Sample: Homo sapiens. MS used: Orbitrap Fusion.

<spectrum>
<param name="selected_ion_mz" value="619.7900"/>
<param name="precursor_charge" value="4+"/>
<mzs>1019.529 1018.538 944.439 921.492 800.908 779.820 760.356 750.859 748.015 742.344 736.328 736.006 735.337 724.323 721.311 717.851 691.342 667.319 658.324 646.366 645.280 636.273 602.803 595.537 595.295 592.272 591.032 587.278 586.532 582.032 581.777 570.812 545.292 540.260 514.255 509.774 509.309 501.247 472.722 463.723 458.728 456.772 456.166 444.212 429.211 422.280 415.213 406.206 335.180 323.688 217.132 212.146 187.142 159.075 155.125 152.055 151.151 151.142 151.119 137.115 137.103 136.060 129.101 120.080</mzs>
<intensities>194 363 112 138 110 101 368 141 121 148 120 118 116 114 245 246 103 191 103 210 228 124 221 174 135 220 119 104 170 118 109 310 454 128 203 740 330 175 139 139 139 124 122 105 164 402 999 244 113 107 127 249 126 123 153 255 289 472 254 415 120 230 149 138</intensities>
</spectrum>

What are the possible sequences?
K[Label:13C(6)15N(2)]PGDGEVS[Phospho]PSTEDAPFQHSPLGK[Label:13C(6)15N(2)]
Reliability: confident, 98%

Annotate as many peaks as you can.
120.08  imm. F
137.12  y(1)-H2O
155.13  y(1)
212.15  y(2)
323.69  y(6)++
406.21  b(4)
422.28  y(4)
429.21  b(9)-H3PO4++
444.21  APFQ internal
456.17  PGDGE internal
472.72  b(10)-H3PO4++
509.31  y(5)
509.77  y(9)++
540.26  y(15)+++
545.29  y(10)++
592.27  b(6)
595.30  prec-H3PO4++++
595.54  prec-H3PO4++++ isotope
602.80  y(11)++
645.28  b(13)-H3PO4++
646.37  y(6)
658.32  y(12)-H2O++
667.32  y(12)++
691.34  b(7)
717.85  y(13)++
760.36  b(8)-H3PO4
921.49  y(8)
944.44  b(10)-H3PO4
1018.54  y(9)
1019.53  y(9) isotope